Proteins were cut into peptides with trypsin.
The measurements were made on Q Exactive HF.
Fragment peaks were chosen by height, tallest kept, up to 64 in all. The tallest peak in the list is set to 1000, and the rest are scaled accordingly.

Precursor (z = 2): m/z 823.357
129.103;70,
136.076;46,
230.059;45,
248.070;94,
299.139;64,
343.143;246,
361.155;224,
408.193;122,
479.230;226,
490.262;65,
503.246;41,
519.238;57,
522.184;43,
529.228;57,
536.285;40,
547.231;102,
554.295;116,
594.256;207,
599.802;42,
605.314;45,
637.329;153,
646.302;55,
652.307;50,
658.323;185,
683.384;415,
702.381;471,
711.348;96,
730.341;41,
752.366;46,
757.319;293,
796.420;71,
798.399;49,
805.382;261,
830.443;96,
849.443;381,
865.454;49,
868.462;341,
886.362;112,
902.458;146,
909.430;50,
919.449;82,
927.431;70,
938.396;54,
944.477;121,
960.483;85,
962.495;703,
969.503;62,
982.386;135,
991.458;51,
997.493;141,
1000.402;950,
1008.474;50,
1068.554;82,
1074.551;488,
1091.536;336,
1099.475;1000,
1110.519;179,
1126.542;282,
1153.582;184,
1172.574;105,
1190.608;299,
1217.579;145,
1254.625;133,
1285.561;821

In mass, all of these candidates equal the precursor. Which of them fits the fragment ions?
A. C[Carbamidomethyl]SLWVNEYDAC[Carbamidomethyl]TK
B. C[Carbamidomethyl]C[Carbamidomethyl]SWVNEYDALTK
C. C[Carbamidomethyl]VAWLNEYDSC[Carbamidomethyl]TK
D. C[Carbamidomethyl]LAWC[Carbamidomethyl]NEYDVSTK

The answer is A.

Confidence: 0.99
Assigned peaks: 1099.475 (y9), 1000.402 (y8), 1285.561 (y10), 757.319 (y6), 343.143 (b3-H2O), 479.230 (y4), 361.155 (b3), 594.256 (y5), 982.386 (y8-H2O), 408.193 (y3), 886.362 (y7), 547.231 (b4), 248.070 (b2), 129.103 (y1-H2O), 519.238 (a4), 529.228 (b4-H2O), 646.302 (b5), 136.076 (Y immonium), 230.059 (b2-H2O), 522.184 (internal NEYD)